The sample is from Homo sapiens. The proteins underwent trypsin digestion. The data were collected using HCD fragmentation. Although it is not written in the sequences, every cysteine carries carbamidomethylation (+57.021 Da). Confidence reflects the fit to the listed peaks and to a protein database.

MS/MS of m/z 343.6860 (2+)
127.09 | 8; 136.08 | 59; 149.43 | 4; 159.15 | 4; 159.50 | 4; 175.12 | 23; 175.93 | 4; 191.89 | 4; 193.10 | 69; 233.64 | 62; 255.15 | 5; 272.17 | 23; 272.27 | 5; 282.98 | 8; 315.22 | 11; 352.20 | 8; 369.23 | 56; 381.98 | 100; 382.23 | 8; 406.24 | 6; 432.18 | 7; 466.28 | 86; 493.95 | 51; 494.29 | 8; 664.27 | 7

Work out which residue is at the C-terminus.
It is arginine (R).

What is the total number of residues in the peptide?
A total of 6 residues.

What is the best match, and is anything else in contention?
GYPPPR
Confidence: secure
Alternative assignments: n/a

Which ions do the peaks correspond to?
mz,ion
136.08,immonium Y
175.12,y1
193.10,a2
233.64,y4(2+)
255.15,y2-NH3
272.17,y2
352.20,y3-NH3
369.23,y3
466.28,y4

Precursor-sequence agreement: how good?
The theoretical value, m/z 343.6847, yields a relative error of +3.9 ppm.

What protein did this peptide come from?
RNA-binding motif protein, X chromosome (RBMX, P38159), residues 356 to 361.

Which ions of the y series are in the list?
y1, y2, y3 and y4.

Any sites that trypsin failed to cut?
Zero missed sites.